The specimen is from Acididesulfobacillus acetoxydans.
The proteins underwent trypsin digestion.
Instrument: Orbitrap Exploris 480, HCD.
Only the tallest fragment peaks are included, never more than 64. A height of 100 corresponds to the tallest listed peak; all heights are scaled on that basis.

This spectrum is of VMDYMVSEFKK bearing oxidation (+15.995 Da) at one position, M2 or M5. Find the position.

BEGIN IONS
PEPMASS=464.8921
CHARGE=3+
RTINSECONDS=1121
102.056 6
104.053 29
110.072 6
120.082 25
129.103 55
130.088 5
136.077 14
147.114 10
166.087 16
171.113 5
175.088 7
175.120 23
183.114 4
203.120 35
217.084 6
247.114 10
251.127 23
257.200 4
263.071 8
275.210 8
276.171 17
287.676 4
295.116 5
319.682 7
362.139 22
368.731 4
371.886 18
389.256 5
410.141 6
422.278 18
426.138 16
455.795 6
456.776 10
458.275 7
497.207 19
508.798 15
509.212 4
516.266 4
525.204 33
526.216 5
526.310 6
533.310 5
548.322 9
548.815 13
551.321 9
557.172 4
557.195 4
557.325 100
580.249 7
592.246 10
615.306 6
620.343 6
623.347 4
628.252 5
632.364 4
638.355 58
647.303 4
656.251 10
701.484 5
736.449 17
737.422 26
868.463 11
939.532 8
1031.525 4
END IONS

Position of the modification: M2. Written out: VM[Oxidation]DYMVSEFKK. The site that agrees with b3 at 362.139, b4 at 525.204 and y7 at 868.463 is M2 and not M5.

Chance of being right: 99%
Peak identities: 147.11 = y1; 275.21 = y2; 422.28 = y3; 551.32 = y4; 638.36 = y5; 319.68 = y5²⁺; 737.42 = y6; 868.46 = y7; 1031.53 = y8; 516.27 = y8²⁺; 647.30 = y10²⁺; 247.11 = b2; 362.14 = b3; 525.20 = b4; 656.25 = b5; 129.10 = y1-H2O; 130.09 = y1-NH3; 257.20 = y2-H2O; 533.31 = y4-H2O; 620.34 = y5-H2O; 183.11 = b2-CH4SO; 592.25 = b5-CH4SO; 497.21 = a4; 628.25 = a5; 410.14 = int DYM; 426.14 = int M[Oxidation]DY; 509.21 = int DYMV; 557.17 = int M[Oxidation]DYM; 102.06 = imm E; 104.05 = imm M; 120.08 = imm F; 136.08 = imm Y